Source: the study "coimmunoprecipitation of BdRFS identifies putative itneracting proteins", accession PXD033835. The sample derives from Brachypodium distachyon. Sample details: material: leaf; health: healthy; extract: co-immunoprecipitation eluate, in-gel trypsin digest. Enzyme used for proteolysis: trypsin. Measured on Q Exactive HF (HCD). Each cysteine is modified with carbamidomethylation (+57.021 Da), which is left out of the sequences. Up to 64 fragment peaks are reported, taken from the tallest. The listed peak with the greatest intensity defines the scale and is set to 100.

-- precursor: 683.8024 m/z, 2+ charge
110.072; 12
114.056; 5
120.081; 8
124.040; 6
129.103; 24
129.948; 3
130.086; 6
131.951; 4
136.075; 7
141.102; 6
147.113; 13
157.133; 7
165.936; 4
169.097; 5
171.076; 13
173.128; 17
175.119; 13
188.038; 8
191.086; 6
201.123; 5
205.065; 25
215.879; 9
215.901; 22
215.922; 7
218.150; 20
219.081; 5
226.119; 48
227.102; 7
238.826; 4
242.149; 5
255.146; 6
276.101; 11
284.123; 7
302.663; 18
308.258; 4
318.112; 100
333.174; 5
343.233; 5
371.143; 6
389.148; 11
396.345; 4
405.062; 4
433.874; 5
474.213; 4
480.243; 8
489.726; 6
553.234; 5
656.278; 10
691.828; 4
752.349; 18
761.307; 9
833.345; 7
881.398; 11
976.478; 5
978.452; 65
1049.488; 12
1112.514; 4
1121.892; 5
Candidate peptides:
1) [Acetyl]-AGM[Oxidation]APEGSQFDAK: 99%
Modifications: acetylation on the N-terminus and oxidation on M3; Chemical formula: C57H87N15O22S; Monoisotopic mass: 1365.5871 Da; Observed mass: 1365.590 Da; Residues the ladder does not order: G7-Q9
Annotated peaks:
m/z 147.113: y1 +K
m/z 218.150: y2 +A
m/z 333.174: y3 +D
m/z 480.243: y4 +F
m/z 752.349: y7 +GSQ
m/z 881.398: y8 +E
m/z 978.452: y9 +P
m/z 489.726: y9(2+)
m/z 1049.488: y10 +A
m/z 114.056: b1 +[Acetyl]-A
m/z 171.076: b2 +G
m/z 318.112: b3 +M[Oxidation]
m/z 389.148: b4 +A
m/z 129.103: y1-H2O
m/z 130.086: y1-NH3
m/z 201.123: y2-NH3
m/z 371.143: b4-H2O
m/z 141.102: int. AP-CO
m/z 169.097: int. AP
m/z 191.086: int. M[Oxidation]A-CO
m/z 205.065: int. GM[Oxidation]
m/z 219.081: int. M[Oxidation]A
m/z 227.102: int. PE
m/z 276.101: int. GM[Oxidation]A
m/z 284.123: int. PEG
m/z 120.081: imm(F)